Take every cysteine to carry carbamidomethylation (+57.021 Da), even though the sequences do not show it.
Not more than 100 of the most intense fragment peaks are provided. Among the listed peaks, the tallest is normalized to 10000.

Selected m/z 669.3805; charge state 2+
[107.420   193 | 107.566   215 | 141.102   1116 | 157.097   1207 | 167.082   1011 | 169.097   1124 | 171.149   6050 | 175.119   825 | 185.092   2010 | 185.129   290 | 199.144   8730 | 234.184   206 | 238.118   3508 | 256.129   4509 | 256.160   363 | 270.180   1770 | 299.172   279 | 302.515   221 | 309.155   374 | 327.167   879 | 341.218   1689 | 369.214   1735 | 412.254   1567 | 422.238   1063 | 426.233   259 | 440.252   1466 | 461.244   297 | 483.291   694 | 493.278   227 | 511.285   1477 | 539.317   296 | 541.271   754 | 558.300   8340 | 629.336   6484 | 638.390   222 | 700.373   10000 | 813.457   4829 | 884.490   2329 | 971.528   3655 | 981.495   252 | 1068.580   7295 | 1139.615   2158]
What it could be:
#1 VVAPSALAAPGQTR: 99%
Modified residues: none | Chemical formula: C58H100N18O18 | Theoretical neutral mass: 1336.7463 Da | Error: +0.1 ppm | Intensity explained: 91% | Bond coverage: 10 of 13 | Observed mass: 1336.746 Da
Assigned peaks: 141.102 -> int(AP-CO), 157.097 -> int(PS-CO), 167.082 -> int(PS-H2O), 169.097 -> int(AP), 171.149 -> a2, 175.119 -> y1, 185.092 -> int(PS), 185.129 -> int(AL), 199.144 -> b2, 238.118 -> int(APS-H2O), 256.129 -> int(APS), 270.180 -> b3, 327.167 -> int(APSA), 369.214 -> int(PSAL), 440.252 -> int(PSALA), 461.244 -> y4, 511.285 -> int(PSALAA), 541.271 -> y5-NH3, 558.300 -> y5, 629.336 -> y6, 638.390 -> b7, 700.373 -> y7, 813.457 -> y8, 884.490 -> y9, 971.528 -> y10, 1068.580 -> y11, 1139.615 -> y12

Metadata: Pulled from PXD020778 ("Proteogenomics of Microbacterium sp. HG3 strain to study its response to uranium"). The analysed material came from Microbacterium sp. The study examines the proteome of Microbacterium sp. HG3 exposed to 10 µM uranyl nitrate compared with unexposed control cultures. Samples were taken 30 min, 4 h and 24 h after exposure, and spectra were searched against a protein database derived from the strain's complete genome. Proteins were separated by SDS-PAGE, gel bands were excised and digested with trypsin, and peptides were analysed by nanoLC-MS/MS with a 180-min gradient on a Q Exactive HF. Recorded for this sample: strain: HG3. The proteins underwent trypsin digestion. Acquired on Q Exactive HF.